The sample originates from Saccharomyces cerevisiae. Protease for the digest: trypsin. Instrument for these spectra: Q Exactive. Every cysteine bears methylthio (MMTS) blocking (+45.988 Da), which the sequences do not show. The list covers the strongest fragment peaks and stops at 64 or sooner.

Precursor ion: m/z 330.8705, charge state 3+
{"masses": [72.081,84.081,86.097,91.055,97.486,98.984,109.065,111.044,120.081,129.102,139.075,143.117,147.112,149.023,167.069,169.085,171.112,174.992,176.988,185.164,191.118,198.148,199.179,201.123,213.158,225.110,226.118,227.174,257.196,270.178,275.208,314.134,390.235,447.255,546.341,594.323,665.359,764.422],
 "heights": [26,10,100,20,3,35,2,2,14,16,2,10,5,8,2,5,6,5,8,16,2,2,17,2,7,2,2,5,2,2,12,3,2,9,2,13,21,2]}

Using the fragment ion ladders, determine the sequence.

Given a precursor m/z of 330.8705 and a charge of 3+, the neutral mass equals 989.590 Da.

y-ion ladder, read starting at the C-terminus, from H2O plus a proton (19.018):
y1 147.112: +128.094 = K
y2 275.208: +128.096 = K
y3 390.235: +115.027 = a gap consistent with D
y4 447.255: +57.020 = G
y5 594.323: +147.068 = F
y6 665.359: +71.036 = A
y7 764.422: +99.063 = V
Beyond the last y ion, up to the whole peptide (MH+): 226.17 = a gap consistent with L/I + L/I

So far the sequence reads [226.17 Da]VAFG[115.027 Da]KK, with masses in place of the unread parts.

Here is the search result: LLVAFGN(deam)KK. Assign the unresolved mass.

- LL: calculated 226.168, observed 226.17
- N(deam): calculated 115.027, observed 115.027
Peptide mass: 989.591 Da (calculated).

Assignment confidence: high, 99%
Peak annotations:
72.081,imm(V)
84.081,imm(K-NH3)
86.097,imm(L/I)
120.081,imm(F)
129.102,y1-H2O
143.117,internal VA-CO
147.112,y1
171.112,internal VA
185.164,internal LV-CO
199.179,a2
213.158,internal LV
227.174,b2
257.196,y2-H2O
275.208,y2
390.235,y3
447.255,y4
594.323,y5
665.359,y6
764.422,y7